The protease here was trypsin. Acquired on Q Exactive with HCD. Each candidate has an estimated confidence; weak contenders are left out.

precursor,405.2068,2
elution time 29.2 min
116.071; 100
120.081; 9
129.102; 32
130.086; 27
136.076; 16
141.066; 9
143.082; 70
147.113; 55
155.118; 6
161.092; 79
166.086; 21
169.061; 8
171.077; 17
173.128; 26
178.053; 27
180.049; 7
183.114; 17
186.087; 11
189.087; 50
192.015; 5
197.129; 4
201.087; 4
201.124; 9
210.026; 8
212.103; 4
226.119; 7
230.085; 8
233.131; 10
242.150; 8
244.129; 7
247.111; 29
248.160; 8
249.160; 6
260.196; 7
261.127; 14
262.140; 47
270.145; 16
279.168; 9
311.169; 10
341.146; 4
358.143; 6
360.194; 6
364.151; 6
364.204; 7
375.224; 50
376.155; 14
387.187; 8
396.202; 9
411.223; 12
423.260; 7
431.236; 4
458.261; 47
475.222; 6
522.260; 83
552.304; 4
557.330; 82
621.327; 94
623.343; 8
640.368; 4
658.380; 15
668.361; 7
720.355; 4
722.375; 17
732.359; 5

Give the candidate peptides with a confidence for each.
STVM(ox)DLK
How sure: 0.99

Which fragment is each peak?
129.102 is y1-H2O; 130.086 is y1-NH3; 147.113 is y1; 161.092 is a2; 171.077 is b2-H2O; 189.087 is b2; 260.196 is y2; 270.145 is b3-H2O; 279.168 is y5-CH4SO(2+); 311.169 is y5(2+); 375.224 is y3; 376.155 is int M(ox)DL; 396.202 is precursor-H2O(2+); 458.261 is y4-CH4SO; 475.222 is int VM(ox)DL; 522.260 is y4; 557.330 is y5-CH4SO; 621.327 is y5; 658.380 is y6-CH4SO; 722.375 is y6

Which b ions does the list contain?
b2.

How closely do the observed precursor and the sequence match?
Theory gives m/z 405.2073; the error is then -1.2 ppm.